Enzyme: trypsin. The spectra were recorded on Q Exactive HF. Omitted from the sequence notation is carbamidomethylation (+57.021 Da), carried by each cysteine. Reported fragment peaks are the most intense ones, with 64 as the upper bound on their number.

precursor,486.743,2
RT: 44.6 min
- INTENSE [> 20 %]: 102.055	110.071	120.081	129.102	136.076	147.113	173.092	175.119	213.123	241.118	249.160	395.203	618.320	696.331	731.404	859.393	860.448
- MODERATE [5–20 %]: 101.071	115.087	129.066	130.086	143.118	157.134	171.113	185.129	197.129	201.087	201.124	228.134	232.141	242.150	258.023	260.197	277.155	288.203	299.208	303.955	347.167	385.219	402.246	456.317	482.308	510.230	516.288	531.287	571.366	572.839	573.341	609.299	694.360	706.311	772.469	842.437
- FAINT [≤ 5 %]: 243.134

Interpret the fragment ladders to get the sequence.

The neutral mass of the precursor (m/z 486.743, 2+) is 971.471 Da.

y ladder, starting at 19.018 for water plus a proton, read from the C-terminus:
y1 175.119: +156.101 = R
y2 232.141: +57.022 = G
y3 395.203: +163.062 = Y
y4 510.230: +115.027 = D
y5 609.299: +99.069 = V
y6 696.331: +87.032 = S
y7 859.393: +163.062 = Y
Beyond the last y ion, up to the whole peptide (MH+): 113.09 = L/I

The matched peptide is LYSVDYGR, calculated mass 971.471 Da. The mass differences alone cannot distinguish L from I.

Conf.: very strong
Peaks accounted for:
- Y immonium, 136.076
- y6, 696.331
- a2, 249.160
- y1, 175.119
- y3, 395.203
- y7, 859.393
- y4, 510.230
- y5, 609.299
- b2, 277.155
- y2, 232.141